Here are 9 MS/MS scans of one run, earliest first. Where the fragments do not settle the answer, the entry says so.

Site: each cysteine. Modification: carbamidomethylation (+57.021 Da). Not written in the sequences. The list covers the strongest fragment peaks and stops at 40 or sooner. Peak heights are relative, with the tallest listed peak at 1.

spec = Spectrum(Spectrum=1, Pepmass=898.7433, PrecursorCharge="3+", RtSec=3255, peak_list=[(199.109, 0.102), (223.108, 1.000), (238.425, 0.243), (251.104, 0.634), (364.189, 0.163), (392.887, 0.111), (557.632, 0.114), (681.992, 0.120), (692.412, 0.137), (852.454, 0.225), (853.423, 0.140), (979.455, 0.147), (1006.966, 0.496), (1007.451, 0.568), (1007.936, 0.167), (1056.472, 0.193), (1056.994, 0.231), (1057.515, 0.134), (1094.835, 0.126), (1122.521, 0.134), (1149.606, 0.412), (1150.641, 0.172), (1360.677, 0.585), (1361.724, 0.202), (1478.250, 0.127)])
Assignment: SYLSMVGSCCTSPN[+0.9840]PTVCFLKER (prob. 75%); else SYLSMVGSCCTSPNPTVCFLKER via the M+1 peak (prob. 5%)
Peak annotations (best match): 223.108 [a2] | 251.104 [b2] | 1007.451 [y17++] | 1149.606 [y9] | 1056.994 [y18++] | 852.454 [y6] | 364.189 [b3] | 692.412 [y5] | 1122.521 [y19++] | 199.109 [PT internal]

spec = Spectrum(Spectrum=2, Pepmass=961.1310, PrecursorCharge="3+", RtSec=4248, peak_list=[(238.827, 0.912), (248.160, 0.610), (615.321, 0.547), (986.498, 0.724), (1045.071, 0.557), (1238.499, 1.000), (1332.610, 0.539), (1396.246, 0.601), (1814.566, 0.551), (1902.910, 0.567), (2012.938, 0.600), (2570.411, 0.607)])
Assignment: SRDIWVATGIVSWGIGCGEGYGFYTK via the M+2 peak (prob. 60%)
Peak annotations: 1238.499 [y11] | 986.498 [b9] | 248.160 [y2] | 615.321 [y5]

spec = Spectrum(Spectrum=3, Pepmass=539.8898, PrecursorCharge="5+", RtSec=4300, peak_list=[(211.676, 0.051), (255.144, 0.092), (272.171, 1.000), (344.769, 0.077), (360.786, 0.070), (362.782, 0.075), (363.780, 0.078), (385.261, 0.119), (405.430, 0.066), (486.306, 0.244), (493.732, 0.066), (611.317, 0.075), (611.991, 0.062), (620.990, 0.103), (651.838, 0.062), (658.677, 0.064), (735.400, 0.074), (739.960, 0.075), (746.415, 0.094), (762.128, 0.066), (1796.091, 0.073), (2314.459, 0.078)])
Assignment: KLFDELVVDKDLFHCLSFTIPR via the M+3 peak (prob. 60%)
Peak annotations: 272.171 [y2] | 486.306 [y4] | 385.261 [y3] | 746.415 [b6] | 255.144 [y2-NH3] | 651.838 [b11++]

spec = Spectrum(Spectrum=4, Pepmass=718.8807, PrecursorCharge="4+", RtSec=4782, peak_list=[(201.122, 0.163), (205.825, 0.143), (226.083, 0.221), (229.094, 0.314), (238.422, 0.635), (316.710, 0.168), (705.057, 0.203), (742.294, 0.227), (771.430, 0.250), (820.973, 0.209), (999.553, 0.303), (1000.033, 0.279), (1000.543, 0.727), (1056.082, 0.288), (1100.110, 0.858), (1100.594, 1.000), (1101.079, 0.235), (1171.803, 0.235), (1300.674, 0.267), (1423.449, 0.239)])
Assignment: ALENNMSLDEIVKLTSIDKWFLYK via the M+2 peak (prob. 45%); else ALENN[+0.9840]MSLDEIVKLTSIDKWFLYK via the M+1 peak (prob. 5%); else ALEN[+0.9840]NMSLDEIVKLTSIDKWFLYK via the M+1 peak (prob. 5%)
Peak annotations (best match): 999.553 [y16++] | 1056.082 [y17++] | 1300.674 [y10] | 771.430 [y12++] | 820.973 [y13++]

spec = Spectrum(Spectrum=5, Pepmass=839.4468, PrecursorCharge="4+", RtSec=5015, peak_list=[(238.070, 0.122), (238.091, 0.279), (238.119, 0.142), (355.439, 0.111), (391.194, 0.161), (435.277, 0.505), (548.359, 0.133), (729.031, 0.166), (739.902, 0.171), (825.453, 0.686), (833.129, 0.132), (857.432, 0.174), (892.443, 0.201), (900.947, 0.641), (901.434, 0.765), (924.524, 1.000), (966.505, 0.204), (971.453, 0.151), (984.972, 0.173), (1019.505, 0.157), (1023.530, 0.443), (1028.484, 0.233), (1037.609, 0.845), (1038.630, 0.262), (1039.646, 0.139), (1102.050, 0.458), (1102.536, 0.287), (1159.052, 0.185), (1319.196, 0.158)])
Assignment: DKTQGKIEHVFSDLDSPASFILVNYIFLR via the M+2 peak (prob. 90%)
Theoretical neutral mass: 3351.7503 Da | Backbone bonds with an ion: 10 of 28
Peak annotations: 924.524 [y7] | 1037.609 [y8] | 825.453 [y6] | 900.947 [b16++] | 435.277 [y3] | 1102.050 [b20++] | 1028.484 [b19++] | 892.443 [b16-NH3++] | 857.432 [b15++] | 984.972 [b18++] | 1019.505 [b19-H2O++] | 548.359 [y4]

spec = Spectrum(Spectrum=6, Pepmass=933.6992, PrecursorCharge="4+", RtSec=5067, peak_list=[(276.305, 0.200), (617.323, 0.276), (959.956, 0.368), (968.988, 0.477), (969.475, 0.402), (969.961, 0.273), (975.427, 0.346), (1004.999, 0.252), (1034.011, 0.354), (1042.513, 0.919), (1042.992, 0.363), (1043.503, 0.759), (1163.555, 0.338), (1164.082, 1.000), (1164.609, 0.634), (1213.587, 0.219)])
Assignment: unidentified

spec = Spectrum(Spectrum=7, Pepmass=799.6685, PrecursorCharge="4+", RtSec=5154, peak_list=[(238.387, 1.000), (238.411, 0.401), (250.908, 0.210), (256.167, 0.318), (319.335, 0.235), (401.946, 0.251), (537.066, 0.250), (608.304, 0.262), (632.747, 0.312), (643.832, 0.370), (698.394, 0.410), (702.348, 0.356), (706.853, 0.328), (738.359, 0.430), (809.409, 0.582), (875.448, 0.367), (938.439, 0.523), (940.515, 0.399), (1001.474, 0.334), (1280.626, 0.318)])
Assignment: AALAGGTTMIIDFAIPQ[+0.9840]KGSSLIEAFETWR (prob. 40%); else AALAGGTTMIIDFAIPQKGSSLIEAFETWR via the M+1 peak (prob. 20%)
Peak annotations (best match): 938.439 [y7] | 738.359 [y5] | 875.448 [y15++] | 256.167 [b3]

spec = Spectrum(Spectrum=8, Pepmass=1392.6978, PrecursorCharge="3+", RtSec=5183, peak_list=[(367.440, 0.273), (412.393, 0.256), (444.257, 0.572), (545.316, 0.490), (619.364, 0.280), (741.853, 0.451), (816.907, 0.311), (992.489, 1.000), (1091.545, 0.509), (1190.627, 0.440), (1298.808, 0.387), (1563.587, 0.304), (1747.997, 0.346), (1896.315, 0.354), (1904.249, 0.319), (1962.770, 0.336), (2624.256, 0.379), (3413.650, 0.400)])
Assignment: QPRPQEAAEFQAEFVPIAQLAAESDFIVVSCSLTPATR via the M+2 peak (prob. 30%); else QPRPQEAAEFQAEFVPIAQ[+0.9840]LAAESDFIVVSCSLTPATR via the M+1 peak (prob. 25%)
Peak annotations (best match): 992.489 [y9] | 444.257 [y4] | 1091.545 [y10] | 741.853 [b13++] | 1190.627 [y11]

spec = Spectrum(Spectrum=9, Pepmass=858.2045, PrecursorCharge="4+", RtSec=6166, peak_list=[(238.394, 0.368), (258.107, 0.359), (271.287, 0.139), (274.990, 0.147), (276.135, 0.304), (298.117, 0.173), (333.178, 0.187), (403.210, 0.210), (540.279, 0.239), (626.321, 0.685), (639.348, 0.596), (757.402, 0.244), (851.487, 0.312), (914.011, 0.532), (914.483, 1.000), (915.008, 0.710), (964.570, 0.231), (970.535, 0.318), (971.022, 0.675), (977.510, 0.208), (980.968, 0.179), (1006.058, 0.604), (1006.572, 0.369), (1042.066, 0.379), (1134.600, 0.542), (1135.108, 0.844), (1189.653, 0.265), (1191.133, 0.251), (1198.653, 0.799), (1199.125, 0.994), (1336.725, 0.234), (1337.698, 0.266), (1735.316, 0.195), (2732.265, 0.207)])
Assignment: LSDQTVLFQGAGEAALGIAHLIVMAMEKEGLSK via the M+2 peak (prob. 55%)
Peak annotations: 1135.108 [y22++ M+1] | 1198.653 [y24++] | 626.321 [b6-H2O] | 1006.058 [y19++] | 1134.600 [y22++] | 914.011 [y17++] | 258.107 [AGE internal] | 970.535 [y18++] | 1189.653 [y24-H2O++] | 757.402 [b7]

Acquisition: The sample analysed here came from Rattus norvegicus. The study examines how the pesticide and mitochondrial complex I inhibitor tebufenpyrad affects liver cells using proteomics. Primary rat hepatocytes were exposed for 24 hours to tebufenpyrad or a DMSO solvent control in triplicate, and both cell lysates and culture media (secretome) were analysed. Conditions of this sample: treatment: vehicle (DMSO); dose: 0 µM (1% DMSO); time: 24 h. The digesting enzyme was trypsin. Measurements were performed with Q Exactive as the instrument.